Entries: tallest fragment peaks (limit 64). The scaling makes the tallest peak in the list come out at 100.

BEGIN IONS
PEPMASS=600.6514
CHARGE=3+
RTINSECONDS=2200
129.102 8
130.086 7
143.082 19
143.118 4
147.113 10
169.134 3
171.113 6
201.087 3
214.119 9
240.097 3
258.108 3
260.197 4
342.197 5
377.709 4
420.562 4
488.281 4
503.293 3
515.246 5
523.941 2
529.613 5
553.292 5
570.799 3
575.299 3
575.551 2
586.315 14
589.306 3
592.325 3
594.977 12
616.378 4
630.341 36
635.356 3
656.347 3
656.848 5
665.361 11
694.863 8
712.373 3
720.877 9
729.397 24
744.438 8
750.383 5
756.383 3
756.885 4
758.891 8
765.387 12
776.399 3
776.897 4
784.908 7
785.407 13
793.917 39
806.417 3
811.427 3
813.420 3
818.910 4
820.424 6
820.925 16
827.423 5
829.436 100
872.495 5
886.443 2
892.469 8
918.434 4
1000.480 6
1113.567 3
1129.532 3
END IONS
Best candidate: [+43.0058]-VAEQERTAQQLRAEK
Estimated confidence: 99%
PTMs: carbamylation on the N-terminus | Error: +2.1 ppm | Intensity explained: 63% | Neutral mass: 1798.932 Da | Residues the ladder does not order: E5-A8, R12-E14
Fragment ions: y1-H2O = 129.102, y1-NH3 = 130.086, b1 = 143.082, y1 = 147.113, internal-AE = 201.087, b2 = 214.119, internal-EQ-H2O = 240.097, internal-EQ = 258.108, y4 = 503.293, y13+++ = 529.613, y14+++ = 553.292, precursor-NH3+++ = 594.977, y5 = 616.378, y11-NH3++ = 656.848, y11++ = 665.361, y12-NH3++ = 720.877, y12++ = 729.397, y6 = 744.438, y13-H2O++ = 784.908, y13-NH3++ = 785.407, y13++ = 793.917, b14-NH3++ = 818.910, y14-H2O++ = 820.424, y14-NH3++ = 820.925, b14++ = 827.423, y14++ = 829.436, y7 = 872.495

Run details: Organism of origin: Homo sapiens. Experimental condition: strain: U2OS; treatment: untreated; time: 0 h; extract: His10-SUMO-2 conjugate purification (denaturing). Protease for the digest: trypsin. Spectra were acquired by HCD fragmentation.